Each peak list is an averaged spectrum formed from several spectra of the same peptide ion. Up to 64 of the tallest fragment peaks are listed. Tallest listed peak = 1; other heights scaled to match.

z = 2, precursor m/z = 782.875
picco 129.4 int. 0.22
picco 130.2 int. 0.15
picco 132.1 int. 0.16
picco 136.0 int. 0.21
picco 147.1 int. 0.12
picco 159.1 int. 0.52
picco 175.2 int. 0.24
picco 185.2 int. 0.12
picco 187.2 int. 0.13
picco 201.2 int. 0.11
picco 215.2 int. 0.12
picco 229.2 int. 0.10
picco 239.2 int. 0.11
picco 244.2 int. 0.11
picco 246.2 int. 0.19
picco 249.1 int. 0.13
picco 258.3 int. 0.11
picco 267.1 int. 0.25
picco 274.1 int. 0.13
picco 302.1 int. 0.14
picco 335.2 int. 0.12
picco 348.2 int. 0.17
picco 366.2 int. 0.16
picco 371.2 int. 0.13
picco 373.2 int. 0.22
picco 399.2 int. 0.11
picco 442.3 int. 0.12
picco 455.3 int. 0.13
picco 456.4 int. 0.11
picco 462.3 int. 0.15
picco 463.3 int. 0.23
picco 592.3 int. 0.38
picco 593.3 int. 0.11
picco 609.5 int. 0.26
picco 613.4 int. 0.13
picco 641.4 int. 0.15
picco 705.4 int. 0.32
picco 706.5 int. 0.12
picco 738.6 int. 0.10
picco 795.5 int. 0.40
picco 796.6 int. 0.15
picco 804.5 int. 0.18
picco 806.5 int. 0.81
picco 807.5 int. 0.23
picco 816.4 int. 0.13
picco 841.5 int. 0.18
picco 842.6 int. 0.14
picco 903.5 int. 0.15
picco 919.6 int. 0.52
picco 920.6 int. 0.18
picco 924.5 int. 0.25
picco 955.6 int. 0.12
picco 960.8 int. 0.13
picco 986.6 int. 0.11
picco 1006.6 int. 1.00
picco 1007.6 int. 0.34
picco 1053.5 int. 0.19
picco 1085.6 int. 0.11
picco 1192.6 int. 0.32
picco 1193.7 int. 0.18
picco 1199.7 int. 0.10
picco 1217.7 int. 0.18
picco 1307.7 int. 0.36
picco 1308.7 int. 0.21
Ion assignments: y1 at 175.2 | y2 at 335.2 | y3 at 463.3 | y4 at 592.3 | y5 at 705.4 | y6 at 806.5 | y7 at 919.6 | y8 at 1006.6 | y9 at 1192.6 | y10 at 1307.7 | b3 at 258.3 | b4 at 373.2 | b9-H2O at 955.6 | y4 iso1 at 593.3 | y5 iso1 at 706.5 | y6 iso1 at 807.5 | y7 iso1 at 920.6 | y8 iso1 at 1007.6 | y9 iso1 at 1193.7 | y10 iso1 at 1308.7
Proposed sequence: SAVDWSLTLEQC[Carbamidomethyl]R, probability 99%
PTMs: carbamidomethylation on C12; Calculated monoisotopic mass: 1563.7351 Da; Explained intensity: 46%; Backbone bonds with an ion: 10 of 12; Residues the ladder does not order: S1-V3

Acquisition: Species sampled: Zea mays. These are HCD spectra. The fragment scans are low resolution (about ±0.5 m/z).